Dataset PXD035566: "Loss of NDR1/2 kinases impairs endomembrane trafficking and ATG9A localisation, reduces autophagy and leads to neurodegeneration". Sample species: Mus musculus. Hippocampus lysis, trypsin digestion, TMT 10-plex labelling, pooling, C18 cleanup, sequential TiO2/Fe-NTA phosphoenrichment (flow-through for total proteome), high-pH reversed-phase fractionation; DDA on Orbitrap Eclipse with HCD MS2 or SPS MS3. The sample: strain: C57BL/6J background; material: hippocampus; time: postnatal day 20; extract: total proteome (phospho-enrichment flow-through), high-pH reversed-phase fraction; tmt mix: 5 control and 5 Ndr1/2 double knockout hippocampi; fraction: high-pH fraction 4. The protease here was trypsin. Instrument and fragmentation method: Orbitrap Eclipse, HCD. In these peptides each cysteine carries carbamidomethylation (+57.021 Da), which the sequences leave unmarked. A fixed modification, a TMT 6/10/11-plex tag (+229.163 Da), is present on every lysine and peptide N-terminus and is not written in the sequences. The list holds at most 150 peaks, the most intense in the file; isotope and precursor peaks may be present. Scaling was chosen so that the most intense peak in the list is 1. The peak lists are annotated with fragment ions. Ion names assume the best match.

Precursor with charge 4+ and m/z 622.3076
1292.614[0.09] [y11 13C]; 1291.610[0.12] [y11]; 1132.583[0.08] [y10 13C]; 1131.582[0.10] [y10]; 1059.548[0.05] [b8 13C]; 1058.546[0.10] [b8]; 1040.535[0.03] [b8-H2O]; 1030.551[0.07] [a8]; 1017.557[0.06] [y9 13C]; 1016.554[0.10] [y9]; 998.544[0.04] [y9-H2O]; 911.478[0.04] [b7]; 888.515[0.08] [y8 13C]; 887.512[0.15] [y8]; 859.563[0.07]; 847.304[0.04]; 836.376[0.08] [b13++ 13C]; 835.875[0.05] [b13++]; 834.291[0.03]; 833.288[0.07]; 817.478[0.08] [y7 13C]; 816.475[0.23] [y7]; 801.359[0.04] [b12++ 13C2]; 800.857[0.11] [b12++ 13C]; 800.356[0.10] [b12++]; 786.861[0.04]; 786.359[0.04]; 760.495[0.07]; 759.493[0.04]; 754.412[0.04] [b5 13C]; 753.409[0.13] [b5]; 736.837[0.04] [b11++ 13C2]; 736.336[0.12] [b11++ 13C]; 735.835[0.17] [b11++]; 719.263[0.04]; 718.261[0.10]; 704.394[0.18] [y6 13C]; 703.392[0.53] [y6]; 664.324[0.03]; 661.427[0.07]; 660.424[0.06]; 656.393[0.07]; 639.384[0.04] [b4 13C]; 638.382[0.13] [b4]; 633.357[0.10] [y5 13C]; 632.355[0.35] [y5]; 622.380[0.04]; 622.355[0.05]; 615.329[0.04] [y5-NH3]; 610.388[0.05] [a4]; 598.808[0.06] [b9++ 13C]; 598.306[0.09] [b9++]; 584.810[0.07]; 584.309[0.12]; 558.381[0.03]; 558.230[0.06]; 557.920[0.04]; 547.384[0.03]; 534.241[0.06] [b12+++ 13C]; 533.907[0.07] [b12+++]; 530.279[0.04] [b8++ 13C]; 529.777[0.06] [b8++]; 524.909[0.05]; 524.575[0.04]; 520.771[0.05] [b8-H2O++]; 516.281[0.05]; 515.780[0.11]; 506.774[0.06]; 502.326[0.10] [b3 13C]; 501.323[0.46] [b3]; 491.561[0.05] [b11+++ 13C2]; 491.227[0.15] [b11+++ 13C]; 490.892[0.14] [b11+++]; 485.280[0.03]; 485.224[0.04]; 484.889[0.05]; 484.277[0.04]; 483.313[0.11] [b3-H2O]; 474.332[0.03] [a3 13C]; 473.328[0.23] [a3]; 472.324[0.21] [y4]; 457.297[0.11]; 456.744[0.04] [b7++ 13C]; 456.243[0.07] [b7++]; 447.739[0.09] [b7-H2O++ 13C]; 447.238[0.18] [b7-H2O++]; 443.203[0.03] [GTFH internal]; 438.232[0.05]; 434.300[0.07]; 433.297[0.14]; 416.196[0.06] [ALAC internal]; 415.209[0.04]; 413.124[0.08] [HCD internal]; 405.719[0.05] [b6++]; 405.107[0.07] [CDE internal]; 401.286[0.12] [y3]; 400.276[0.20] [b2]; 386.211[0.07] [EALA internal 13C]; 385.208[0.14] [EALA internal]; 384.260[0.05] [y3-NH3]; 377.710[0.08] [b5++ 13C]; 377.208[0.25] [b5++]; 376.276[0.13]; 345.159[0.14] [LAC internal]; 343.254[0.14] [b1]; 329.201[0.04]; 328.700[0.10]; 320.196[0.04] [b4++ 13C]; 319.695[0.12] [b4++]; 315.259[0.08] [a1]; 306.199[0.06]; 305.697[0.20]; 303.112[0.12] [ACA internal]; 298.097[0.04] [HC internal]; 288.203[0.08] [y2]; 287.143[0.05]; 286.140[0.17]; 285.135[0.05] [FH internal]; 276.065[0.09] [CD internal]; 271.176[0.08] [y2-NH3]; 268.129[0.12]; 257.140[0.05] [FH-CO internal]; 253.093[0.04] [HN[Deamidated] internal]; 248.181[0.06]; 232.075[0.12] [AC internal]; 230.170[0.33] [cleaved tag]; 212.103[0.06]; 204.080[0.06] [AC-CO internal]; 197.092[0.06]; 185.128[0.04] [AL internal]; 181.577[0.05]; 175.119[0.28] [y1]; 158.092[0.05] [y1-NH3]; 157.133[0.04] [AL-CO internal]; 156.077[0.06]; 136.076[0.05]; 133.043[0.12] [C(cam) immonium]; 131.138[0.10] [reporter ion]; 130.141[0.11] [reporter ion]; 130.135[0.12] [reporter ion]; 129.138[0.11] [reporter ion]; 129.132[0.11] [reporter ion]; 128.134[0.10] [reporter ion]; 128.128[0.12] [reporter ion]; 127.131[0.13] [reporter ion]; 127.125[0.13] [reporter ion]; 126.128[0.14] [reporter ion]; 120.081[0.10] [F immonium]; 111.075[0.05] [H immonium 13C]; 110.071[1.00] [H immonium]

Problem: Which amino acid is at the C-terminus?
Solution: Residue: arginine (R).

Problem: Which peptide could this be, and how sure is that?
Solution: IGTHN[Deamidated]GTFHCDEALACALLR [near certain]

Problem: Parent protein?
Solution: MYG1 exonuclease (Myg1, Q9JK81), residues 46 to 65.